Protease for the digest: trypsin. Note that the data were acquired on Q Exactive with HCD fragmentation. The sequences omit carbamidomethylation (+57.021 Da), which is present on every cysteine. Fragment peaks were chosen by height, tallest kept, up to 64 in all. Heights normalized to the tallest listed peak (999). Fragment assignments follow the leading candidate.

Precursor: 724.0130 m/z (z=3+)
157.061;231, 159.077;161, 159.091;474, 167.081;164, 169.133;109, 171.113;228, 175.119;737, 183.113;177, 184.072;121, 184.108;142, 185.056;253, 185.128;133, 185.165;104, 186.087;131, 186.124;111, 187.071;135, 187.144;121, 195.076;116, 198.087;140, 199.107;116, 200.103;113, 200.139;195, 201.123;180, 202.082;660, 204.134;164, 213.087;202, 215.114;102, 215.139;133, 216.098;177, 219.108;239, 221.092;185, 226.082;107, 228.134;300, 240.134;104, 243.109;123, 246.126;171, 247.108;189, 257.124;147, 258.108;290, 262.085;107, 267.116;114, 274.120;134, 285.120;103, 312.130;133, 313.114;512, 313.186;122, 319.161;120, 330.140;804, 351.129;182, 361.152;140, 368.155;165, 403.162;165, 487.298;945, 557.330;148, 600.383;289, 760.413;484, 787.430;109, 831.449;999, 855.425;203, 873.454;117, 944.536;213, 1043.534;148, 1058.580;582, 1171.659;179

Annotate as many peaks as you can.
m/z 159.077: internal GT
m/z 175.119: y(1)
m/z 184.072: b(2)-H2O
m/z 185.056: b(2)-NH3
m/z 185.128: internal IA
m/z 198.087: internal GGT-H2O
m/z 200.139: internal IN-CO
m/z 202.082: b(2)
m/z 215.114: internal NQ-CO
m/z 216.098: internal GGT
m/z 221.092: internal YG
m/z 228.134: internal IN
m/z 243.109: internal NQ
m/z 246.126: internal CI-CO
m/z 262.085: internal TC
m/z 274.120: internal CI
m/z 312.130: b(3)-H2O
m/z 313.114: b(3)-NH3
m/z 313.186: internal PSK
m/z 330.140: b(3)
m/z 487.298: y(4)
m/z 600.383: y(5)
m/z 760.413: y(6)
m/z 831.449: y(7)
m/z 855.425: y(15)²⁺
m/z 944.536: y(8)
m/z 1058.580: y(9)
m/z 1171.659: y(10)

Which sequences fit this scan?
SNQMYGGTCINIACLPSKR, very high